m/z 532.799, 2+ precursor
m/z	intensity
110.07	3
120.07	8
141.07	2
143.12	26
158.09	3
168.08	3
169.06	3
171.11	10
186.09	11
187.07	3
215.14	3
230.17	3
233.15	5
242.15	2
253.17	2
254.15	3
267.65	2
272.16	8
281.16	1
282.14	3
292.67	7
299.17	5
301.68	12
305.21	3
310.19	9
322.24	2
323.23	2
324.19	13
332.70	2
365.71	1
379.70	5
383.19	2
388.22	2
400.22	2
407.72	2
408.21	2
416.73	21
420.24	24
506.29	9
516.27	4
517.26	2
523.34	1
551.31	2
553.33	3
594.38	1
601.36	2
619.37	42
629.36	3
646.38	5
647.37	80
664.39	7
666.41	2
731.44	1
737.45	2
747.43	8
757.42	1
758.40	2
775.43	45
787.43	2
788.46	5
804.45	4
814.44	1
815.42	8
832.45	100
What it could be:
  (tmtpro)-ANNVELT: 0.60
Neutral mass: 1063.583 Da
Peak assignments:
ion	m/z
b5	832.45
b5-NH3	815.42
y1	120.07
y2	233.15
a5	804.45
tag ion	305.21
y2-H2O	215.14
b5-H2O	814.44

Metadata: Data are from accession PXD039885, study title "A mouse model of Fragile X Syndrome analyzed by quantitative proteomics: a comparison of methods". This one is from Mus musculus. Experimental condition: material: cerebellum; tmt mix: wild type and Fmr1 knockout. Enzyme: trypsin. Precursors were fragmented using HCD; instrument: Orbitrap Eclipse.